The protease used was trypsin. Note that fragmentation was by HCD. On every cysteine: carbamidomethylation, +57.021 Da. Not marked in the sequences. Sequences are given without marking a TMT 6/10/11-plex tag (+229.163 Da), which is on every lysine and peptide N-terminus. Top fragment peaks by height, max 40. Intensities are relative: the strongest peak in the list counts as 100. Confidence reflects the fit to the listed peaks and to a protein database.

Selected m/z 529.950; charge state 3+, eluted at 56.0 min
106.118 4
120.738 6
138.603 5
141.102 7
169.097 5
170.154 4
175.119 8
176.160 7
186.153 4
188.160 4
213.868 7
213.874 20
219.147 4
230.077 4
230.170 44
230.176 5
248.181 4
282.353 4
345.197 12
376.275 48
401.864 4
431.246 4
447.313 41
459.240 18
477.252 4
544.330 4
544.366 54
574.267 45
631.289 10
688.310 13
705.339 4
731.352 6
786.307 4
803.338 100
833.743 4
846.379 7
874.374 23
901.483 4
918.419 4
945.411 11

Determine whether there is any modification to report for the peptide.
Modifications to report: none.

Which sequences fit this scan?
  DNDGGDAAVPAK 0.99

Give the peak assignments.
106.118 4 unassigned
120.738 6 unassigned
138.603 5 unassigned
141.102 7 internal-PA-CO
169.097 5 internal-PA
170.154 4 unassigned
175.119 8 unassigned
176.160 7 unassigned
186.153 4 unassigned
188.160 4 unassigned
213.868 7 unassigned
213.874 20 unassigned
219.147 4 unassigned
230.077 4 internal-ND
230.170 44 intact tag
230.176 5 unassigned
248.181 4 unassigned
282.353 4 unassigned
345.197 12 b(1)
376.275 48 y(1)
401.864 4 unassigned
431.246 4 a(2)
447.313 41 y(2)
459.240 18 b(2)
477.252 4 unassigned
544.330 4 unassigned
544.366 54 y(3)
574.267 45 b(3)
631.289 10 b(4)
688.310 13 b(5)
705.339 4 unassigned
731.352 6 unassigned
786.307 4 b(6)-NH3
803.338 100 b(6)
833.743 4 unassigned
846.379 7 a(7)
874.374 23 b(7)
901.483 4 unassigned
918.419 4 unassigned
945.411 11 b(8)

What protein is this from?
Ribosomal L1 domain-containing protein CG13096 (CG13096, Q9VLK2), residues 584 to 595.